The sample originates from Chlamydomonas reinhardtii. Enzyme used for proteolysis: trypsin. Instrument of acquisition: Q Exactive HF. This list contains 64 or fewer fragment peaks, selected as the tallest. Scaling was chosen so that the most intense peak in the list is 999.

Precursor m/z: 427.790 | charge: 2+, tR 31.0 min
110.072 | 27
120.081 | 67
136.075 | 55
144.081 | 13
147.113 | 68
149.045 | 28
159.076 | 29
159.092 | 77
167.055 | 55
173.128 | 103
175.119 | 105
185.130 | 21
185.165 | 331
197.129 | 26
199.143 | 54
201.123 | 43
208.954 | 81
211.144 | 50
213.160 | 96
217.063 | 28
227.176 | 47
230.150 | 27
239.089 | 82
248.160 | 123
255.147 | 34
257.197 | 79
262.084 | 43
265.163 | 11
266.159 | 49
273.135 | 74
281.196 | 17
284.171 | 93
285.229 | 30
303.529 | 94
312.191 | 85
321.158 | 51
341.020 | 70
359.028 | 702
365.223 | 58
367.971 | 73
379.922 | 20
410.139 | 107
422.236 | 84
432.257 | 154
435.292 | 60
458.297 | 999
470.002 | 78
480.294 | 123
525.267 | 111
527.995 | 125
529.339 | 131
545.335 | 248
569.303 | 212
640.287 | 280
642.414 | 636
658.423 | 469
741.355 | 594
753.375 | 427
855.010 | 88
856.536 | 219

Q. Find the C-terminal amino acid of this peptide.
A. Lysine, written K.

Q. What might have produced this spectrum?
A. {"LVLAPLTK": "near certain"}

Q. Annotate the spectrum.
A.
y1 +K	147.11
y2 +T	248.16
y4 +PL	458.30
y5 +A	529.34
y6 +L	642.41
b2 +LV	213.16
y2-H2O	230.15
a2	185.17
PLT internal	312.19